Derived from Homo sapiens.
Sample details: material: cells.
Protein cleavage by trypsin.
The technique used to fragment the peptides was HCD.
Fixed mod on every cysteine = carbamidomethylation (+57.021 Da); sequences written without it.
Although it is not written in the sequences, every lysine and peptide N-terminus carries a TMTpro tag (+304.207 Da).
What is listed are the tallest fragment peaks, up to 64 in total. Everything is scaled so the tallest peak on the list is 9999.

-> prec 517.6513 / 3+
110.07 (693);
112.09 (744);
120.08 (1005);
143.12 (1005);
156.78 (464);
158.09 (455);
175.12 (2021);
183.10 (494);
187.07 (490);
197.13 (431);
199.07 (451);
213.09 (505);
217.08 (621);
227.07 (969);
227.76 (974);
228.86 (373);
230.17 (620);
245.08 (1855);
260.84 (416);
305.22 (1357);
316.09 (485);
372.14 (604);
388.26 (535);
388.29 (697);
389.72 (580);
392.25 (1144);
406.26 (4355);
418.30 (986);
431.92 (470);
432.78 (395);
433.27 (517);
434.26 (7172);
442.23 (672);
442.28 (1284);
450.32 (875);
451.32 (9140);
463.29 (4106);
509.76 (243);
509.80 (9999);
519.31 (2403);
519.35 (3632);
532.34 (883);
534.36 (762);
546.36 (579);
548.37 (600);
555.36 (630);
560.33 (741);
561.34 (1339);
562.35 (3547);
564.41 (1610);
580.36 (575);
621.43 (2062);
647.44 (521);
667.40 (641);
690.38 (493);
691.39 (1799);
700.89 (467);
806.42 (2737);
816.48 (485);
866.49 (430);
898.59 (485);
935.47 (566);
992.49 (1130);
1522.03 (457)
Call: not identified